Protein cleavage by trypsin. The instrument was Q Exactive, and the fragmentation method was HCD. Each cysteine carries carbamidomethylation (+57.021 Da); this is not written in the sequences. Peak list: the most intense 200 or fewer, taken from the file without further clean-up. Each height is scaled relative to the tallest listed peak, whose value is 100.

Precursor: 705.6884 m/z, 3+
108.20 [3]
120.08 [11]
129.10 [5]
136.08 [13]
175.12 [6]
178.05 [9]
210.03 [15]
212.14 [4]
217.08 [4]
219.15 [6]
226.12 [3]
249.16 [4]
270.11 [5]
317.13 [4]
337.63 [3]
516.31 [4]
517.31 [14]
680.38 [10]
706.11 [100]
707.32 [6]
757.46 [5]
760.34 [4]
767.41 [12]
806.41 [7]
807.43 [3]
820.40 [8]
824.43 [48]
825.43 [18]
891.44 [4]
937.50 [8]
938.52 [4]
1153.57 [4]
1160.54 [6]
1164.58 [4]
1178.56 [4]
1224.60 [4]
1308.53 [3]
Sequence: FDKGCVIAADTLGSYGTLAR [secure, 99%]
Molecular formula: C92H147N25O30S
Error: -1.5 ppm
Backbone bonds with an ion: 9 of 19
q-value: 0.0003
Precursor neutral mass: 2114.043 Da
Stretches of unproven order: F1-V6, A9-T11, G16-A19
Interpreted peaks:
* 120.08 = imm(F)
* 136.08 = imm(Y)
* 175.12 = y1
* 217.08 = internal DT
* 317.13 = internal GCV
* 517.31 = y5
* 680.38 = y6
* 707.32 = b6
* 767.41 = y7
* 806.41 = y8-H2O
* 820.40 = b7
* 824.43 = y8
* 825.43 = y8 13C
* 891.44 = b8
* 937.50 = y9
* 1160.54 = b11-H2O
* 1178.56 = b11